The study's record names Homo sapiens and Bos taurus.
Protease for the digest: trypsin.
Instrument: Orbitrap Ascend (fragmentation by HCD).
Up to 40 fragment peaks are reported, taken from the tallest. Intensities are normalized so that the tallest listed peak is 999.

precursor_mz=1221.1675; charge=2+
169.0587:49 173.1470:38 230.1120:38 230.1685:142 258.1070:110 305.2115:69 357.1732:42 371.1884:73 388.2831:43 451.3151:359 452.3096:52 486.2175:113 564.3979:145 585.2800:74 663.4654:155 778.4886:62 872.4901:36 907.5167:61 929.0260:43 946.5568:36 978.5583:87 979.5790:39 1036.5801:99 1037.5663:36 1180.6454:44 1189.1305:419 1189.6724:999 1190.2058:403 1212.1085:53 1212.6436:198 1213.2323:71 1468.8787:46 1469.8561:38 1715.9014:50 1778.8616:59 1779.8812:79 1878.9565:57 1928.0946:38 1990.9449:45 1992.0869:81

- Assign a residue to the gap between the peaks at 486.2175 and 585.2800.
  The spacing comes out at 99.0625. That corresponds to valine (V), residue mass 99.0684.

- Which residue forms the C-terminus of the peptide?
  It is lysine (K).

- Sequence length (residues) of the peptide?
  16 residues in total.

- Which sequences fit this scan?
  [Acetyl]-SGALDVLQM[Oxidation]K[TMTpro]EEDVLK[TMTpro] (0.99)

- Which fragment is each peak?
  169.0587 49 b2-H2O
173.1470 38 unassigned
230.1120 38 a3
230.1685 142 unassigned
258.1070 110 b3
305.2115 69 tag ion
357.1732 42 internal GALD
371.1884 73 b4
388.2831 43 unassigned
451.3151 359 y1
452.3096 52 unassigned
486.2175 113 b5
564.3979 145 y2
585.2800 74 b6
663.4654 155 y3
778.4886 62 y4
872.4901 36 y9(2+)
907.5167 61 unassigned
929.0260 43 y10(2+)
946.5568 36 y11-CH4SO(2+)
978.5583 87 y11(2+)
979.5790 39 unassigned
1036.5801 99 y6
1037.5663 36 unassigned
1180.6454 44 unassigned
1189.1305 419 unassigned
1189.6724 999 unassigned
1190.2058 403 unassigned
1212.1085 53 unassigned
1212.6436 198 precursor-NH3(2+)
1213.2323 71 unassigned
1468.8787 46 y7
1469.8561 38 unassigned
1715.9014 50 unassigned
1778.8616 59 b13
1779.8812 79 unassigned
1878.9565 57 unassigned
1928.0946 38 unassigned
1990.9449 45 unassigned
1992.0869 81 unassigned